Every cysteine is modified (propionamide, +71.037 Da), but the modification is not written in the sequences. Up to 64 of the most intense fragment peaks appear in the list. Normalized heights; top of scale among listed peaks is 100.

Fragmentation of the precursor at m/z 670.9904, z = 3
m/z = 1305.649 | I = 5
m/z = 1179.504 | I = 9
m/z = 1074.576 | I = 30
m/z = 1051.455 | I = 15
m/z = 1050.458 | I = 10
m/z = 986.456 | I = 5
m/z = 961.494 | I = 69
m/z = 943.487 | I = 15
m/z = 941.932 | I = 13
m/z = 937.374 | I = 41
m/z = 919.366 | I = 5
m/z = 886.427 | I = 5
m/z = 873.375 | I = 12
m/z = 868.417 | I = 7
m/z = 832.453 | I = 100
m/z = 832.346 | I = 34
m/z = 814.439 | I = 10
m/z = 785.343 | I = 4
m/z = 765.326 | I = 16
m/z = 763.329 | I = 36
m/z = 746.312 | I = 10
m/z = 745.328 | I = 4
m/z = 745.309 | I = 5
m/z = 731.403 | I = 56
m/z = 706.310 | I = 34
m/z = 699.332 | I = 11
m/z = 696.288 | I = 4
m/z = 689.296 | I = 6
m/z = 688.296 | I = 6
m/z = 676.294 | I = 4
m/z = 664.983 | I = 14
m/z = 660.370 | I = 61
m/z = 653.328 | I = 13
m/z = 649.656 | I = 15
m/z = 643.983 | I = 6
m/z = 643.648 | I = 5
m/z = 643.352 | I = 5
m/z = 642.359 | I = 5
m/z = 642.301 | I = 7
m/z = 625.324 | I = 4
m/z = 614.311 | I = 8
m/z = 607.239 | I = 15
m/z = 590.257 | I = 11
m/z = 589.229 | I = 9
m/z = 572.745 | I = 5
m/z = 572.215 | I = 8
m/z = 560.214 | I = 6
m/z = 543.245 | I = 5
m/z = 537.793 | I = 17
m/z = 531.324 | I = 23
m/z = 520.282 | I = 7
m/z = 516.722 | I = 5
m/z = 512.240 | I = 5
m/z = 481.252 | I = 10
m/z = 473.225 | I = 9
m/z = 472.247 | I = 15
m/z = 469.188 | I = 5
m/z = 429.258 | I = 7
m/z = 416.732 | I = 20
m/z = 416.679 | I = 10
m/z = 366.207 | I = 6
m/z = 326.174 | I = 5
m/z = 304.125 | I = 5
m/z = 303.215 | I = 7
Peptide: KM[Oxidation]EDSVGCLETAEEVKR (99%)
Modified residues: oxidation on M2; Elemental formula: C81H139N23O32S2; Monoisotopic mass: 2009.9398 Da; Backbone bonds with an ion: 12 of 16; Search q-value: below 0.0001; Organism: Homo sapiens; Order not shown by the fragments: E3-S5, E14-V15, K16-R17
Peak labels: y2 at 303.215, b5 2+ at 304.125, y6 2+ at 366.207, y7 2+ at 416.732, b8 2+ at 469.188, y8-H2O 2+ at 472.247, y8 2+ at 481.252, b9-H2O 2+ at 516.722, y4 at 531.324, y9 2+ at 537.793, b5-CH4SO at 543.245, b5-H2O at 589.229, b10 2+ at 590.257, b5 at 607.239, y5-H2O at 642.359, precursor-CH4SO 3+ at 649.656, y11 2+ at 653.328, y5 at 660.370, precursor-H2O 3+ at 664.983, b12 2+ at 676.294, b6-H2O at 688.296, b7-CH4SO at 699.332, b6 at 706.310, y6 at 731.403, b7-H2O at 745.309, b7-NH3 at 746.312, b7 at 763.329, y7-H2O at 814.439, y7 at 832.453, y15 2+ at 868.417, b8-CH4SO at 873.375, b8-H2O at 919.366, b8 at 937.374, y16 2+ at 941.932, y8-H2O at 943.487, y8 at 961.494, b9-CH4SO at 986.456, b9 at 1050.458, y9 at 1074.576, b10 at 1179.504, y11 at 1305.649

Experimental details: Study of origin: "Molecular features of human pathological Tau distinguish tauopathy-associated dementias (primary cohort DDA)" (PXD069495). Source species: Homo sapiens. Digestion: trypsin. The mass spectrometer was timsTOF Pro.